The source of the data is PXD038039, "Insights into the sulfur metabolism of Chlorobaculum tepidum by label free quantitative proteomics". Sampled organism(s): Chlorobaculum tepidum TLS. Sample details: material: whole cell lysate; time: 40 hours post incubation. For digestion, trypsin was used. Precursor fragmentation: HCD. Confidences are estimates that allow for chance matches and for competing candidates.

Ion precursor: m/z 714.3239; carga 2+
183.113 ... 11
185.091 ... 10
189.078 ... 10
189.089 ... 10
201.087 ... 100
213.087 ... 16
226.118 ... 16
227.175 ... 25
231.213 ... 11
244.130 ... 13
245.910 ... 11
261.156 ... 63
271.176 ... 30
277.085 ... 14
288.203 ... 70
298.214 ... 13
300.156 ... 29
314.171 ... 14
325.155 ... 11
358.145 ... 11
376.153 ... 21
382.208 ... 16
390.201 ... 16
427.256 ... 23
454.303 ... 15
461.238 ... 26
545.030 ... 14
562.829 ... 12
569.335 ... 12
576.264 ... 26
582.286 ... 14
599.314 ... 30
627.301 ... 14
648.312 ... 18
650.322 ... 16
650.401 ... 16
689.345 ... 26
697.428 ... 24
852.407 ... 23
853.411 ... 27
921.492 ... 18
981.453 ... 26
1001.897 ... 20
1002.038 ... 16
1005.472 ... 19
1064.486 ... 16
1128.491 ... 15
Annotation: b2+ = 201.087, y2-NH3+ = 244.130, y2+ = 261.156, b3+ = 300.156, internal EVM(+15.99)-H2O = 358.145, internal EVM(+15.99) = 376.153, y3+ = 390.201, y4+ = 461.238, y5+ = 576.264, y6+ = 689.345, y7+ = 852.407, y8+ = 981.453, y9-CH4SO+ = 1064.486, y9+ = 1128.491
ID: AEVM(+15.99)EYLDAENK [0.99]
Modified residues: oxidation on M4
Elemental formula: C60H94N14O24S
Calculated monoisotopic mass: 1426.6286 Da
Error: +3.2 ppm
Backbone bonds with an ion: 9 of 11
Measured neutral mass: 1426.633 Da